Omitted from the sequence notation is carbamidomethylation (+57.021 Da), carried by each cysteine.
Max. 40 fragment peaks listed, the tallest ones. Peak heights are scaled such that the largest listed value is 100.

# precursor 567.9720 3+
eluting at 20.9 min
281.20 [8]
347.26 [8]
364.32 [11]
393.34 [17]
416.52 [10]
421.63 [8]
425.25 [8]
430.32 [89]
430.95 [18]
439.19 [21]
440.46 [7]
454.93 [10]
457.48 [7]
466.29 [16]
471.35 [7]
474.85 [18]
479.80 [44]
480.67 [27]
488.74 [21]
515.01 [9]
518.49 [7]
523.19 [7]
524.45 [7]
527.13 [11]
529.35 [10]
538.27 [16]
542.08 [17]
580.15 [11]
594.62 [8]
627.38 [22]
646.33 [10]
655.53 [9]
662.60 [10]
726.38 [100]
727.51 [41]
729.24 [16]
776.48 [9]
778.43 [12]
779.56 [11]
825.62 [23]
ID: VRHPATNTVVEDHVK
Conf.: almost certain, 99%
PTMs: none; Formula: C73H120N24O23; Theoretical neutral mass: 1700.8958 Da; Precursor mass error: -1.0 ppm; Bond coverage: 9 of 14; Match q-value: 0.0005; Neutral mass: 1700.894 Da; Residues whose order the peaks leave open: V1-H3, P4-A5, E11-H13
Fragment annotation:
- 627.38: y5
- 726.38: y6 +V
- 825.62: y7 +V
- 655.53: y12++
- 393.34: b3 +VRH
- 281.20: b5++ +PA
- 662.60: b6 +T
- 776.48: b7 +N
- 439.19: b8++ +T
- 488.74: b9++ +V
- 538.27: b10++ +V
- 729.24: b13++ +EDH
- 778.43: b14++ +V
- 430.32: b8-H2O++
- 479.80: b9-H2O++
- 727.51: y6 isotope

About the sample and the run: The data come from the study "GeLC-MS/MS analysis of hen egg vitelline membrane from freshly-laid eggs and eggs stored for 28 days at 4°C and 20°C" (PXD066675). The sample was prepared from Gallus gallus. Sample conditions: strain: Lohmann Tradition laying hens; material: egg vitelline membrane; time: 28 days storage; treatment: storage at 20 °C. Proteolysis was carried out with trypsin. MS used: LTQ Orbitrap Velos. Fragments were measured at unit resolution, so match them within 0.5 m/z.